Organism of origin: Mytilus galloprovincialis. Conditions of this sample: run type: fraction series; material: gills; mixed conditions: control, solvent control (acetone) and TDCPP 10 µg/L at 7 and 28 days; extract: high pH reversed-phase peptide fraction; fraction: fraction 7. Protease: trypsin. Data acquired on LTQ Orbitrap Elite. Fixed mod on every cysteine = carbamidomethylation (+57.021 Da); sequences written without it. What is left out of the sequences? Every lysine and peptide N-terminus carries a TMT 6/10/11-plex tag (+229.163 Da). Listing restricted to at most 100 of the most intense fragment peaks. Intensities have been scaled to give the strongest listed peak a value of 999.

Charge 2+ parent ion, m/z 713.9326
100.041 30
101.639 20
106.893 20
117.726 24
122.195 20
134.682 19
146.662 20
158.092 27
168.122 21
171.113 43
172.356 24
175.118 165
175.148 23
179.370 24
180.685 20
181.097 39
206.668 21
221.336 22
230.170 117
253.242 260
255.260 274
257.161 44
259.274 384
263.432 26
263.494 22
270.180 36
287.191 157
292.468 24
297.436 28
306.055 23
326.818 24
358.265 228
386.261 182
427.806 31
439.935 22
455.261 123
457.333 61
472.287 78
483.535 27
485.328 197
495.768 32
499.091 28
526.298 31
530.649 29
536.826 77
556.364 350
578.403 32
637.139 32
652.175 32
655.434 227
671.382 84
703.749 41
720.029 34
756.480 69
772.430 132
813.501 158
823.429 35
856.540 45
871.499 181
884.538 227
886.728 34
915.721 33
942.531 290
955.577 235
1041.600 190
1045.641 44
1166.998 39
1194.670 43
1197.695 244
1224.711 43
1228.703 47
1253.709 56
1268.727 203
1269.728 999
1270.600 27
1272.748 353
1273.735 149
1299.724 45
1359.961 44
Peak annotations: y1-NH3 = 158.092; VA internal = 171.113; y1 = 175.118; cleaved tag = 230.170; y2-NH3 = 257.161; VVA internal = 270.180; b1 = 287.191; a2 = 358.265; b2 = 386.261; y4-NH3 = 455.261; a3 = 457.333; y4 = 472.287; b3 = 485.328; y5-NH3 = 526.298; b4 = 556.364; b5 = 655.434; y7 = 671.382; b6 = 756.480; y8 = 772.430; b7 = 813.501; a8 = 856.540; y9 = 871.499; b8 = 884.538; y10 = 942.531; b9 = 955.577; y11 = 1041.600
Best candidate: GVVAVTGAAPTVR
Chance of being right: 99%
Mods: only the fixed ones
Theoretical neutral mass: 1425.8507 Da
Precursor error: -0.0 ppm
Matched intensity: 46%
Backbone bonds with an ion: 10 of 12
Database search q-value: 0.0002
Protein: Hemicentin (MGAL_10B039176, A0A8B6HCL2)
Position in protein: 3542-3554
Observed mass: 1425.851 Da
Order not fixed by the main ion series: P10-V12